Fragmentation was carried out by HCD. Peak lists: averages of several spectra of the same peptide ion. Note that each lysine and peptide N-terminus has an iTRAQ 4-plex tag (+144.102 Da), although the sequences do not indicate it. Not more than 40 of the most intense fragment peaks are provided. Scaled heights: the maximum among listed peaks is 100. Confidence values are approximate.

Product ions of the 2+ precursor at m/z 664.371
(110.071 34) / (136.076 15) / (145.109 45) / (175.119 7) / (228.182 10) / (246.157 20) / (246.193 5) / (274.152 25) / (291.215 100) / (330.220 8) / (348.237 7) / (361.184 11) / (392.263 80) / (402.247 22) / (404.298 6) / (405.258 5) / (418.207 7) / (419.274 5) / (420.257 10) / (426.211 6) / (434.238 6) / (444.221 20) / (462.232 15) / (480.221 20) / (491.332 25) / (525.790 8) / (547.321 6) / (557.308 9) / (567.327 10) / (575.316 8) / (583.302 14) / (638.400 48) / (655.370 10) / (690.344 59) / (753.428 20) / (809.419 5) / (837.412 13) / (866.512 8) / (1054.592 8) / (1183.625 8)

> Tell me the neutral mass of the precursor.
Mass (neutral) 1326.727 Da, computed as (m/z − 1.00728) × 2.

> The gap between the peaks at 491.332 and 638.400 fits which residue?
Observed 147.068, residue mass 147.068, matched to phenylalanine (F).

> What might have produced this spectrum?
- ESTLDFVTK [confident]

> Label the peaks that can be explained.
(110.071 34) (none) / (136.076 15) (none) / (145.109 45) (intact tag) / (175.119 7) (none) / (228.182 10) (none) / (246.157 20) (a1+) / (246.193 5) (none) / (274.152 25) (b1+) / (291.215 100) (y1+) / (330.220 8) (none) / (348.237 7) (none) / (361.184 11) (b2+) / (392.263 80) (y2+) / (402.247 22) (none) / (404.298 6) (none) / (405.258 5) (none) / (418.207 7) (none) / (419.274 5) (none) / (420.257 10) (none) / (426.211 6) (none) / (434.238 6) (a3+) / (444.221 20) (b3-H2O+) / (462.232 15) (b3+) / (480.221 20) (none) / (491.332 25) (y3+) / (525.790 8) (none) / (547.321 6) (a4+) / (557.308 9) (b4-H2O+) / (567.327 10) (none) / (575.316 8) (b4+) / (583.302 14) (none) / (638.400 48) (y4+) / (655.370 10) (p-H2O++) / (690.344 59) (b5+) / (753.428 20) (y5+) / (809.419 5) (a6+) / (837.412 13) (b6+) / (866.512 8) (y6+) / (1054.592 8) (y8+) / (1183.625 8) (none)

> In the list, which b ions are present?
b1, b2, b3, b4, b5 and b6.

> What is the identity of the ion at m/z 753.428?
m/z 753.428 is y5+: the last 5 residues (DFVTK), charge 1+.